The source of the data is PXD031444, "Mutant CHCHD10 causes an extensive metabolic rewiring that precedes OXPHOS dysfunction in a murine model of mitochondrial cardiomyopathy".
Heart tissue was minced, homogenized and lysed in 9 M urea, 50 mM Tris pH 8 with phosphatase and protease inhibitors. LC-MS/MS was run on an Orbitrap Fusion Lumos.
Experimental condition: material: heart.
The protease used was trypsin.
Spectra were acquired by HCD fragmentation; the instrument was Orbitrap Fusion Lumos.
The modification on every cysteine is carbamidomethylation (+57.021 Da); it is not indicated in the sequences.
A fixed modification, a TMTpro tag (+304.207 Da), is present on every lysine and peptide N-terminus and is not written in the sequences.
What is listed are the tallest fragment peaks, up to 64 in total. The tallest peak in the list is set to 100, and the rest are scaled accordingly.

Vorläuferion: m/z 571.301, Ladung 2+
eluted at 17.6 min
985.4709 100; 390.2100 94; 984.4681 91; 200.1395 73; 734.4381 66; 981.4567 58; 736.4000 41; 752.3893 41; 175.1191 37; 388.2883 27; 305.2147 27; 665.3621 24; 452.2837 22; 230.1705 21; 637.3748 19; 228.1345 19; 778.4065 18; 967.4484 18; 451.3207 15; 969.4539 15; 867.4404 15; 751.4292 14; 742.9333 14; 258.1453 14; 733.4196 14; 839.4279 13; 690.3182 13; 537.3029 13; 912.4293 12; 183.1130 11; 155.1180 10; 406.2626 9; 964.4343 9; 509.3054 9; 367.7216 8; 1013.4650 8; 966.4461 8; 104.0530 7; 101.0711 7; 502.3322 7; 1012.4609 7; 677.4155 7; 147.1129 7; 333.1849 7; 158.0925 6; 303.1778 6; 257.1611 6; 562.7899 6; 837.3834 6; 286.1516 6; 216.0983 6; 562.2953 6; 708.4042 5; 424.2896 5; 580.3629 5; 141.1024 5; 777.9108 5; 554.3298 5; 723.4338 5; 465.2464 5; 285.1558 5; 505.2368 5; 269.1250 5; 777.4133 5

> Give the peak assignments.
101.0711 -> imm. Q, 158.0925 -> y1-NH3+, 175.1191 -> y1+, 286.1516 -> y2-NH3+, 303.1778 -> y2+, 305.2147 -> tag ion, 390.2100 -> y3+, 424.2896 -> a1+, 452.2837 -> b1+, 505.2368 -> y4+, 509.3054 -> b2+, 562.2953 -> precursor-H2O++, 562.7899 -> precursor-NH3++, 690.3182 -> y6+, 752.3893 -> b4+, 839.4279 -> b5+

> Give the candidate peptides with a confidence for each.
FGQDSQR - 0.99

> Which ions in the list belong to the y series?
y1, y2, y3, y4 and y6.

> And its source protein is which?
NAD(P)H pyrophosphatase NUDT13, mitochondrial (Nudt13, Q8JZU0), residues 83 to 89.